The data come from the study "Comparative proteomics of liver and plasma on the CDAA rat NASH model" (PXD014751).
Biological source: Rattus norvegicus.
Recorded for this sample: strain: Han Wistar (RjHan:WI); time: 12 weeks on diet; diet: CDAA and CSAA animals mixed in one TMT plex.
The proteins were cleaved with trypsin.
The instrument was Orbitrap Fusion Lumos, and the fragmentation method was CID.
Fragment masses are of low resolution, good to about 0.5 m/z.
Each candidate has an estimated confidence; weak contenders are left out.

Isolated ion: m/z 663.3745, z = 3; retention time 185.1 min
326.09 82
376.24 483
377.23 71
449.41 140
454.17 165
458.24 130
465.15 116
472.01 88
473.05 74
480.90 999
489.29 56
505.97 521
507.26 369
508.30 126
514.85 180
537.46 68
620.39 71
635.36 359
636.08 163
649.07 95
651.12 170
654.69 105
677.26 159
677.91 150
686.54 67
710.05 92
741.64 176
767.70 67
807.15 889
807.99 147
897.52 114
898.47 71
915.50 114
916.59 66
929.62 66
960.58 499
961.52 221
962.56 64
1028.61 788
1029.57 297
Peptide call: (tmt)-VLQEDTLPDLQMK(tmt)
Estimated probability: 99%
PTMs: a TMT 6/10/11-plex tag on the N-terminus and a TMT 6/10/11-plex tag on K13 | Elemental formula: C82[13C]8H152N18[15N]2O27S | Calculated mass: 1987.1066 Da | Error: -2.5 ppm | Share of listed intensity explained: 81% | Bonds covered: 6 of 12 | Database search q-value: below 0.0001 | Taxon: Rattus norvegicus | Residues whose order the peaks leave open: V1-Q3, E4-T6, P8-L10
Identified fragments:
376.24  y1
507.26  y2
635.36  y3
960.58  y6
480.90  y6(2+)
537.46  y7(2+)
710.05  y10(2+)
915.50  b6
458.24  b6(2+)
1028.61  b7
514.85  b7(2+)
677.26  b10(2+)
741.64  b11(2+)
807.15  b12(2+)
489.29  y2-H2O
472.01  y6-H2O(2+)
897.52  b6-H2O
449.41  b6-H2O(2+)
505.97  b7-H2O(2+)
377.23  y1 13C
508.30  y2 13C
916.59  b6 13C
961.52  y6 13C
1029.57  b7 13C